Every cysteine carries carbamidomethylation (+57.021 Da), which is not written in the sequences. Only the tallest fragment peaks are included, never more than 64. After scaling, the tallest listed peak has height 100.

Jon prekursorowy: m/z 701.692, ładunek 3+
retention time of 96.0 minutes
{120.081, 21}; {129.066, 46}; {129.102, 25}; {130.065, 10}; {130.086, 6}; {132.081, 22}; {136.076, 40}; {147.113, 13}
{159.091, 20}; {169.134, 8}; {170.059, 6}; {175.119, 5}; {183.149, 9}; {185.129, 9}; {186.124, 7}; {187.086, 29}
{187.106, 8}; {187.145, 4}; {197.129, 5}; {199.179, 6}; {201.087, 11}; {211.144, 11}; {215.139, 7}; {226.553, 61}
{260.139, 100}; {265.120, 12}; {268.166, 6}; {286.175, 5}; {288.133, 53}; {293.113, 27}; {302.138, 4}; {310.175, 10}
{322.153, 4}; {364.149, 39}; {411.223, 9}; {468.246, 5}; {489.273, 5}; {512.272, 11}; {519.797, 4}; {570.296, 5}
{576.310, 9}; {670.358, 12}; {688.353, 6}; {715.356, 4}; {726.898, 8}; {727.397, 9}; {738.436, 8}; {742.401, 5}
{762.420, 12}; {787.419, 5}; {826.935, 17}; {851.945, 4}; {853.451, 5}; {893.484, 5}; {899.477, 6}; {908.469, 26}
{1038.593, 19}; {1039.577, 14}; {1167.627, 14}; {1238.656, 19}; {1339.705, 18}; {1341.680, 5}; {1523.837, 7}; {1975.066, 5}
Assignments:
| m/z | ion |
|---|---|
| 129.102 | y1-H2O |
| 130.086 | y1-NH3 |
| 136.076 | Imm-Y |
| 147.113 | y1 |
| 159.091 | Imm-W |
| 185.129 | internal AL |
| 186.124 | internal GK |
| 187.145 | internal LT-CO |
| 197.129 | internal LT-H2O |
| 201.087 | internal EA |
| 215.139 | internal LT |
| 260.139 | a2 |
| 265.120 | internal TY |
| 268.166 | internal ALT-H2O |
| 286.175 | internal ALT |
| 288.133 | b2 |
| 293.113 | internal YE |
| 310.175 | y2 |
| 364.149 | internal YEA |
| 411.223 | y3 |
| 512.272 | y4 |
| 519.797 | y9 2+ |
| 670.358 | y12 2+ |
| 726.898 | y13 2+ |
| 727.397 | y13 2+ 13C |
| 738.436 | y6 |
| 762.420 | y14 2+ |
| 826.935 | y15 2+ |
| 853.451 | y7 |
| 899.477 | y16-H2O 2+ |
| 908.469 | y16 2+ |
| 1038.593 | y9 |
| 1167.627 | y10 |
| 1238.656 | y11 |
| 1339.705 | y12 |
| 1523.837 | y14 |
What it could be: {"TWYEALTAEGKDLLTTYK": "very strong, 99%"}
Modified residues: none | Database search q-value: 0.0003 | Organism: Fervidobacterium pennivorans | Measured neutral mass: 2102.054 Da | Residues whose order the peaks leave open: T1-W2, G10-K11

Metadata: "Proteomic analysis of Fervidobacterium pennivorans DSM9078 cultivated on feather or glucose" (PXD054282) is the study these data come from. Material from Fervidobacterium pennivorans DSM 9078 was analysed. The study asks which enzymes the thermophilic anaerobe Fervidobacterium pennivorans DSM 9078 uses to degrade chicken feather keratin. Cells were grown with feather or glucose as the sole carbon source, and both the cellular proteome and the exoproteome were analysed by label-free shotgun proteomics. Sample details: strain: DSM 9078; genome: CP003260. Peptides were produced with trypsin as the protease. The experiment used Orbitrap Exploris 480 as its mass spectrometer.